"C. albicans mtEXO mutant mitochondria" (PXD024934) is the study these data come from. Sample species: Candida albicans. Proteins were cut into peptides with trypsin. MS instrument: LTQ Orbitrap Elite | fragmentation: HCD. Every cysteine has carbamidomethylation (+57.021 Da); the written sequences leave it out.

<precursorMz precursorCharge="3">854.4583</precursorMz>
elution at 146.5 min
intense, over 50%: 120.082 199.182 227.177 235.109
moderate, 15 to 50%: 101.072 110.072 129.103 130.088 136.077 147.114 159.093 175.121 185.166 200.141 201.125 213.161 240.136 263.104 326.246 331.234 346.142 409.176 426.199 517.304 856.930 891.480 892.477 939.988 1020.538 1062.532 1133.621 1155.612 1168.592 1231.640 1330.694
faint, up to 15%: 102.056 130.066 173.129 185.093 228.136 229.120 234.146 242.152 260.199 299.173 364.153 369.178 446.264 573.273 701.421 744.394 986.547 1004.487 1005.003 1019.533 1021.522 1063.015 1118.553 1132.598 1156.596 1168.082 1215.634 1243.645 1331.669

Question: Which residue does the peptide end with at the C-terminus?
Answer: That is lysine (K).

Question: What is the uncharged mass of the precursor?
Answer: By the relation M = (m/z − 1.00728) × 3, M is 2560.353 Da.

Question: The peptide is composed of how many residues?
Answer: Residue count: 24.

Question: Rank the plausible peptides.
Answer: ILVLDEPSNHLDTQGLDALADALK
Conf.: 99%
Other candidates: n/a

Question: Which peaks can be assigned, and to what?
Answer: 101.072 (Imm-Q), 102.056 (Imm-E), 110.072 (Imm-H), 129.103 (y1-H2O), 130.088 (y1-NH3), 147.114 (y1), 199.182 (a2), 227.177 (b2), 260.199 (y2), 299.173 (int QGL), 326.246 (b3), 331.234 (y3), 446.264 (y4), 517.304 (y5), 701.421 (y7), 939.988 (y18 2+), 986.547 (y10), 1004.487 (y19 2+), 1118.553 (y21 2+), 1168.082 (y22 2+), 1168.592 (y22 2+ isotope), 1215.634 (y23-H2O 2+), 1330.694 (y13)

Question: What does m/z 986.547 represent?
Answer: The ion observed at m/z 986.547 is y10. It represents the last 10 residues (GLDALADALK), charge 1+.

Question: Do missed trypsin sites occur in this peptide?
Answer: No site was missed.

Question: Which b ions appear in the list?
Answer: b2 and b3.

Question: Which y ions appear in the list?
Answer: y1, y2, y3, y4, y5, y7, y10, y13, y18, y19, y21 and y22.